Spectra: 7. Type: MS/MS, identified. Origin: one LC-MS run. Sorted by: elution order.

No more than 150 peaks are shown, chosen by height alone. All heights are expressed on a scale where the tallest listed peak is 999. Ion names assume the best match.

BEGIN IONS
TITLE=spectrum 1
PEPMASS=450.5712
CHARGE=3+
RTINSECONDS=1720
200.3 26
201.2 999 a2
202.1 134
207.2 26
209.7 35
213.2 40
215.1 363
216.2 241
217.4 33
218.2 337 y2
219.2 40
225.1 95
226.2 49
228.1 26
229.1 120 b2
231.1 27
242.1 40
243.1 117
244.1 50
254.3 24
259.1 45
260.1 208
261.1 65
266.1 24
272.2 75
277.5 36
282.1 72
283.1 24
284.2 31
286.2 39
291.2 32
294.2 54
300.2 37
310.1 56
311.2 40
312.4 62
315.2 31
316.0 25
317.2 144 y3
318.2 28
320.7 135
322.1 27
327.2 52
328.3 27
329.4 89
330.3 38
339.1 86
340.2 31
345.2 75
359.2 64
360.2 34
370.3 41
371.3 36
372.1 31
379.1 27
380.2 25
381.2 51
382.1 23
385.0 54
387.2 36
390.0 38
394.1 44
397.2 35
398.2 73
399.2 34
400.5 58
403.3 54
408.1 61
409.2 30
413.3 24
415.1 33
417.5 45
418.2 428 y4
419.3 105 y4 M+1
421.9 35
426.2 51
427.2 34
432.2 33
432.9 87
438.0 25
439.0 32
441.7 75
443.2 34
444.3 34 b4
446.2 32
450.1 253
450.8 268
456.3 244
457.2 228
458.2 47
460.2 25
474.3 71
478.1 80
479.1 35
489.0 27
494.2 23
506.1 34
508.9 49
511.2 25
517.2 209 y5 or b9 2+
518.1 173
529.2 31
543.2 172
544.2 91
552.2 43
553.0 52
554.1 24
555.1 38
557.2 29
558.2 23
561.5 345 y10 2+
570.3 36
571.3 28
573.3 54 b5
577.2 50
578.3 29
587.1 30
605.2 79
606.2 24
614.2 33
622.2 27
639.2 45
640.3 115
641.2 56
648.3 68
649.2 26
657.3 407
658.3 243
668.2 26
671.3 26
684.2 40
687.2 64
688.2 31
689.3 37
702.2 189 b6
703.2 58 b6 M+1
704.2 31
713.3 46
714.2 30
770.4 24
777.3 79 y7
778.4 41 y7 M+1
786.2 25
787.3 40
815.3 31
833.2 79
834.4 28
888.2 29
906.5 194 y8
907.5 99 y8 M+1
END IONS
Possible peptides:
  DLSKEEMVTVAK (near certain)
PTMs: none
Mass error: +0.7 ppm
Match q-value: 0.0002
Taxon: Bacillus subtilis

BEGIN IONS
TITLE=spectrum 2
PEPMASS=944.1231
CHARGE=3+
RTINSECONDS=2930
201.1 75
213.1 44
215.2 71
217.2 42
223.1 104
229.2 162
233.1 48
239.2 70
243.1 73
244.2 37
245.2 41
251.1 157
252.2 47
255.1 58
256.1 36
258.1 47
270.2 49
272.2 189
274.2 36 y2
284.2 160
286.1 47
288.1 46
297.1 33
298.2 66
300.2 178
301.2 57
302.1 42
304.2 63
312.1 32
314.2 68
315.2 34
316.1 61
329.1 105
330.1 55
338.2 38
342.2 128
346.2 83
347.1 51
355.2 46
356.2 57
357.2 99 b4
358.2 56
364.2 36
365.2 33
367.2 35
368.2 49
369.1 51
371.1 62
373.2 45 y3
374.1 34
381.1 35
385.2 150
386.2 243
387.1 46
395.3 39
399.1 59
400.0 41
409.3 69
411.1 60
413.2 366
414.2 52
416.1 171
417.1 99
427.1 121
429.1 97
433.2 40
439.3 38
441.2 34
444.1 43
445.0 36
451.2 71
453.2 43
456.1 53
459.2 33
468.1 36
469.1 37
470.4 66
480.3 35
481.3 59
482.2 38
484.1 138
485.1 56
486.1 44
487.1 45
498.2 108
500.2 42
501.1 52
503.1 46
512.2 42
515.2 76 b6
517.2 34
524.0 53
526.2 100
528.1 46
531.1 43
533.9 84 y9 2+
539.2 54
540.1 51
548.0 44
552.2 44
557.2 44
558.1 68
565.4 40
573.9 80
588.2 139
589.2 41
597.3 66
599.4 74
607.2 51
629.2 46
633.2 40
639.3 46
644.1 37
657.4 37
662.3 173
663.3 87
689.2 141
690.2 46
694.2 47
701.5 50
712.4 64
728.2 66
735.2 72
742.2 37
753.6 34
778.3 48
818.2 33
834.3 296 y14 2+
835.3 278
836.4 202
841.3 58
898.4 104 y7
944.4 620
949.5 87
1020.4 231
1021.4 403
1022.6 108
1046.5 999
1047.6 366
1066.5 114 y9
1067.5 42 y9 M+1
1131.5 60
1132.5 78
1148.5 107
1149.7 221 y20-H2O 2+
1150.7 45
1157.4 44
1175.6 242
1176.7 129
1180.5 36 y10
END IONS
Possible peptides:
  GALDASKDFATSELEDNPAYQYAVVR (very likely)
PTMs: none
Mass error: +0.6 ppm
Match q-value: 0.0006
Taxon: Bacillus subtilis

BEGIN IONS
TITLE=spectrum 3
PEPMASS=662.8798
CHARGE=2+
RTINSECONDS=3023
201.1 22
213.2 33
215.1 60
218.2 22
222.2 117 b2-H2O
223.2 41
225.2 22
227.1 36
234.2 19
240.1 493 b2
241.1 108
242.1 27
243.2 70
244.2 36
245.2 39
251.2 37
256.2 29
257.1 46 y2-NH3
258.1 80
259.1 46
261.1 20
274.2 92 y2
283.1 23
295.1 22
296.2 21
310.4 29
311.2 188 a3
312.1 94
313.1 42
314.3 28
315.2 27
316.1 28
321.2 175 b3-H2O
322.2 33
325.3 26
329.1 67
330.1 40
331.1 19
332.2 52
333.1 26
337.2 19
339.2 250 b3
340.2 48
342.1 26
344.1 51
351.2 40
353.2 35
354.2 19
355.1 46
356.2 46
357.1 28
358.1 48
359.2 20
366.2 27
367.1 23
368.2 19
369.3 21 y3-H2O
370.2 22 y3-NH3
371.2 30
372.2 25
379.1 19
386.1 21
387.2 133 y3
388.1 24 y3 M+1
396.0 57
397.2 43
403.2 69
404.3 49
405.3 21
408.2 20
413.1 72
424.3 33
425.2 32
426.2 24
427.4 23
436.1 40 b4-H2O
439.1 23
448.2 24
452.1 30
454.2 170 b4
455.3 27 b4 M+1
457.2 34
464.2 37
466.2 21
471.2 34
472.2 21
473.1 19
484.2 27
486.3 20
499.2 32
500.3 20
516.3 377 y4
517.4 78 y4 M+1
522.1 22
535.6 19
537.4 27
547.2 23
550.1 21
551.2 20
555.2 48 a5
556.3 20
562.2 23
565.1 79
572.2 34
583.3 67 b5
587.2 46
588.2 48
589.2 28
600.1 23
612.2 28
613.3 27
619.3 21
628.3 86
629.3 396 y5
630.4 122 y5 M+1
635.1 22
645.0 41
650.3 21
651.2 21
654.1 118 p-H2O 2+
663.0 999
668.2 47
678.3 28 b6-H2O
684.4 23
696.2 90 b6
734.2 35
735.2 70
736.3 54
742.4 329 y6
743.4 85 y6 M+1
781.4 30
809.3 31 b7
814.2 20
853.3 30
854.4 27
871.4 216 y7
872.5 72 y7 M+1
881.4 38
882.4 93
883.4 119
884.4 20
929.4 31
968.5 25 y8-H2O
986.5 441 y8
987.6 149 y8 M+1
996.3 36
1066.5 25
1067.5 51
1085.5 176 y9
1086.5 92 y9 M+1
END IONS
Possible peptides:
  [Gln->pyro-Glu]-QKVDELIEIVR (near certain)
PTMs: cyclisation to pyroglutamate on the N-terminus
Mass error: +3.9 ppm
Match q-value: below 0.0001
Taxon: Bacillus subtilis

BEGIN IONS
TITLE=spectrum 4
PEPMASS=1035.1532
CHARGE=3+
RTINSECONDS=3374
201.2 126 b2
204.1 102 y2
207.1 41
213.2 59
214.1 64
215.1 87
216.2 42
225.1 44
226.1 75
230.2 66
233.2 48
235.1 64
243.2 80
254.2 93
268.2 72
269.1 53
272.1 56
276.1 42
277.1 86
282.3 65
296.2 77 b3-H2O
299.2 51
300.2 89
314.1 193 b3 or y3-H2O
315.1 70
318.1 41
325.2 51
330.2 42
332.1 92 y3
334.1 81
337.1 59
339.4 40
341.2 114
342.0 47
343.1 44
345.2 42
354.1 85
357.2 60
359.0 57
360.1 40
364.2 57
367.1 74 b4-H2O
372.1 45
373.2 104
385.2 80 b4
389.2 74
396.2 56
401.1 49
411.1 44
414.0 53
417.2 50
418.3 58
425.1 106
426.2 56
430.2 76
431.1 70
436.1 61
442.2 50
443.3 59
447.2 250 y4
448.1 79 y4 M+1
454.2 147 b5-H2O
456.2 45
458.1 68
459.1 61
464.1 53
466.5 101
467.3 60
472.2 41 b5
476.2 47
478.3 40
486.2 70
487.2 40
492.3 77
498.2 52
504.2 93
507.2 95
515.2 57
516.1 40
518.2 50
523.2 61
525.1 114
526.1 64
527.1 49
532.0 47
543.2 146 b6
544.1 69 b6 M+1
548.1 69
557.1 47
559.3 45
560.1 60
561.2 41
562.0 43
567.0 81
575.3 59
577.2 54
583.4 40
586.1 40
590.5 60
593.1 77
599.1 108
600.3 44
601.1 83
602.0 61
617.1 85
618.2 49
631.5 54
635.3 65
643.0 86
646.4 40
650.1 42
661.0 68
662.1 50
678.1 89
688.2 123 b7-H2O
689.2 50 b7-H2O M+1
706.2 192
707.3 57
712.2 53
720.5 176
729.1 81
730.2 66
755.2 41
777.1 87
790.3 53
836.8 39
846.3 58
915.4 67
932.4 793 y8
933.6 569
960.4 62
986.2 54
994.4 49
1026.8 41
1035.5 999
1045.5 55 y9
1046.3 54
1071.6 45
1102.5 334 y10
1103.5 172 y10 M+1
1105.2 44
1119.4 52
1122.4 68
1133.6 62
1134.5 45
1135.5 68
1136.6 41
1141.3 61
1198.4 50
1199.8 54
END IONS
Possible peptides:
  EALASAYPGVYMTGASFEGVGIPDC[Carbamidomethyl]IDQGK (near certain)
PTMs: carbamidomethylation on C25
Mass error: +2.0 ppm
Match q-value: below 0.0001
Taxon: Bacillus subtilis

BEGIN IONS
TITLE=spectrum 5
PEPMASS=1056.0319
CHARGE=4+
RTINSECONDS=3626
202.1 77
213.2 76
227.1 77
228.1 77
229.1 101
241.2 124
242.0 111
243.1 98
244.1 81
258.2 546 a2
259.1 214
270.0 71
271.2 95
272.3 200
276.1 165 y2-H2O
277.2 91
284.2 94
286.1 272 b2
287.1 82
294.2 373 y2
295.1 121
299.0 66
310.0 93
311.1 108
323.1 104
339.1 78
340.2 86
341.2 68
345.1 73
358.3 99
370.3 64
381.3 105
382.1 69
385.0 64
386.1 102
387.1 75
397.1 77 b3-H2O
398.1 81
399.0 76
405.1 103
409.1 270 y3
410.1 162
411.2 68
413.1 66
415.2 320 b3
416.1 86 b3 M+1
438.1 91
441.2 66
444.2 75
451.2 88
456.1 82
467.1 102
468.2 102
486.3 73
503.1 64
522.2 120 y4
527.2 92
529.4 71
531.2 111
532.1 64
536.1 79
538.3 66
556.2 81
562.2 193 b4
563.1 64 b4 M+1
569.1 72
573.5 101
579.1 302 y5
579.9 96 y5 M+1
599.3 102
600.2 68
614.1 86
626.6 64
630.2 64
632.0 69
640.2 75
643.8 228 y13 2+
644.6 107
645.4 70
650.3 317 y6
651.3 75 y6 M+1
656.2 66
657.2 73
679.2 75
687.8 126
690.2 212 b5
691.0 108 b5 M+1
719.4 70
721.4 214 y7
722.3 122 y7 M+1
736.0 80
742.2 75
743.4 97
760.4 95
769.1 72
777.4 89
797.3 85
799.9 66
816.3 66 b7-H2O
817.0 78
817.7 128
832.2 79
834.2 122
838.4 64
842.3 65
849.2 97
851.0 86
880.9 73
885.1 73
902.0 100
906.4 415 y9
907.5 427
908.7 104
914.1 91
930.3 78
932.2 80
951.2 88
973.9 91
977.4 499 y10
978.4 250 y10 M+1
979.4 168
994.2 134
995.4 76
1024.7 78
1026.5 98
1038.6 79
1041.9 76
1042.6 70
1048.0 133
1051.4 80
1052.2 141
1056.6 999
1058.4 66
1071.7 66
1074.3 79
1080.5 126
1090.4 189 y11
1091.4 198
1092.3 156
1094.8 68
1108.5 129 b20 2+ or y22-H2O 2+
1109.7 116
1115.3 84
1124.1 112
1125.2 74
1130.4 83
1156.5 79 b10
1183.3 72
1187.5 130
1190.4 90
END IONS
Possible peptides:
  WVEFQSGPPQFEGLAADKLDFSQVGNSPVIAGQAAGIDFK (near certain)
PTMs: none
Mass error: +3.1 ppm
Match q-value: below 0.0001
Taxon: Bacillus subtilis

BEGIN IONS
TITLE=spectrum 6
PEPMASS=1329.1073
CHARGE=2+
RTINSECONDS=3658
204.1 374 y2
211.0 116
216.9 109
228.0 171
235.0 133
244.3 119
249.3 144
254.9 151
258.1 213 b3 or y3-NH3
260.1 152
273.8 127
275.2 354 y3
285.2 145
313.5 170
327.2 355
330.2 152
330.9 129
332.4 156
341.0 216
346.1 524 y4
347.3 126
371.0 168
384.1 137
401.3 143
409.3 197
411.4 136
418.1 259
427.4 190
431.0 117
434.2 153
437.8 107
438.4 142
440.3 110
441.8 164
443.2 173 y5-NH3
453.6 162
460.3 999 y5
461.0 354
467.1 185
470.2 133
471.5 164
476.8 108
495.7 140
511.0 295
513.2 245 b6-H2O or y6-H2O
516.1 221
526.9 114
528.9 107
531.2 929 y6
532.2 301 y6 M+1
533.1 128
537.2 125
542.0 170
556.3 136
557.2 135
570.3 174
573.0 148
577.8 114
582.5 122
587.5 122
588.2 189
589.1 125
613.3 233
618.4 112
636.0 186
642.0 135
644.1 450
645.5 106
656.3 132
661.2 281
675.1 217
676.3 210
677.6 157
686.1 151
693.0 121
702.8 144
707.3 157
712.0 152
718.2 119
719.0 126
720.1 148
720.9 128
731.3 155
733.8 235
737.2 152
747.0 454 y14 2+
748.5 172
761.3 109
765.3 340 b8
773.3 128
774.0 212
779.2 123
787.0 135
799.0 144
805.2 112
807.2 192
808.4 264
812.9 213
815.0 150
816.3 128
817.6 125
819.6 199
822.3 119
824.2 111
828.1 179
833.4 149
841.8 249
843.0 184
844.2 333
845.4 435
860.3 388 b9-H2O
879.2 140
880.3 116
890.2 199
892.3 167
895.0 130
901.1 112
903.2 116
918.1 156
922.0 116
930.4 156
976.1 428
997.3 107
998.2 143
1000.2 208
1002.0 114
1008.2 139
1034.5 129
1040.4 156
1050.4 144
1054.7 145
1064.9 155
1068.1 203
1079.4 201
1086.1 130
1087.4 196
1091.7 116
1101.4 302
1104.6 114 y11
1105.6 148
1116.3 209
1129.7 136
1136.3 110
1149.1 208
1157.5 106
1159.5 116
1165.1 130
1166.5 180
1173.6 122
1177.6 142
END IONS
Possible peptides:
  AEGTGDSFLTDAC[Carbamidomethyl]LDEMSLLANAAGK (very likely)
PTMs: carbamidomethylation on C13
Mass error: +0.2 ppm
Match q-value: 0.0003
Taxon: Bacillus subtilis

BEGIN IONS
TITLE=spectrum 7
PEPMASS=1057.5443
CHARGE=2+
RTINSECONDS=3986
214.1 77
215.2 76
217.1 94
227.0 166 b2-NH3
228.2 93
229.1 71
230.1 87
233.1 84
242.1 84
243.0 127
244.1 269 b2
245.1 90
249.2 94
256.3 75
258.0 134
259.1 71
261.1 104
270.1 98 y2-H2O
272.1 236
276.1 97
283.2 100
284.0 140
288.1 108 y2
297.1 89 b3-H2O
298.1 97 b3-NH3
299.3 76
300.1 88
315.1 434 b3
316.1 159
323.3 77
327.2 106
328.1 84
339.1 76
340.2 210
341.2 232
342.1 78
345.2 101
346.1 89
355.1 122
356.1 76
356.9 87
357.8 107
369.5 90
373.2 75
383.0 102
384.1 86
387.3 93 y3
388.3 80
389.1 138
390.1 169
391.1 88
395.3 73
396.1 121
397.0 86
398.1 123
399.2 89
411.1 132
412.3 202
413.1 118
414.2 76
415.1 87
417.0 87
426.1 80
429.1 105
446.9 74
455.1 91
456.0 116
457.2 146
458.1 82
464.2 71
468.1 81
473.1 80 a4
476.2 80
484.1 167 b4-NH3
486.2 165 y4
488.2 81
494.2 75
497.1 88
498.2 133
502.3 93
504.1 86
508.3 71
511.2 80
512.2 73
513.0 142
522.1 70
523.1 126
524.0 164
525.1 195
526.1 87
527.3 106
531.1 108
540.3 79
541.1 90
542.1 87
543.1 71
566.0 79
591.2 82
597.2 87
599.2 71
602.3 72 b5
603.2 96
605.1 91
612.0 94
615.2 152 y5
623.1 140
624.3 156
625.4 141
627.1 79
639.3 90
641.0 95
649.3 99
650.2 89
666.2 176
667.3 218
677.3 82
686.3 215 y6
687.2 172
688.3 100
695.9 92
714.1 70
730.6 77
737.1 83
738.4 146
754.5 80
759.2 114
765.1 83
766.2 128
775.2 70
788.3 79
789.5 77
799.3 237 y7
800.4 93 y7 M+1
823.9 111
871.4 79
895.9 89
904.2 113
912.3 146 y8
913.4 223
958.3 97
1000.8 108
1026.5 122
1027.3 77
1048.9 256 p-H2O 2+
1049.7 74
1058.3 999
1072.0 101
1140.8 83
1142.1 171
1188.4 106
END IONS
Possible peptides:
  QDAWTQDEDLLLAEVVLR (near certain)
PTMs: none
Mass error: +2.3 ppm
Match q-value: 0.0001
Taxon: Bacillus subtilis

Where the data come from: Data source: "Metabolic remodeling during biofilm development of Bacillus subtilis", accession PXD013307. The sample was taken from Bacillus subtilis subsp. subtilis NCIB 3610 = ATCC 6051 = DSM 10. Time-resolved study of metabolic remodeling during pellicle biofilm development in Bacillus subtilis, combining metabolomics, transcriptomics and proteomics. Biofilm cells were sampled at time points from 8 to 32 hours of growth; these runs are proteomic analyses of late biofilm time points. Recorded for this sample: strain: NCIB 3610; material: pellicle biofilm cells; time: 32 h. The proteins were cleaved with trypsin. Fragmentation by HCD. The fragment scans are low resolution (about ±0.5 m/z).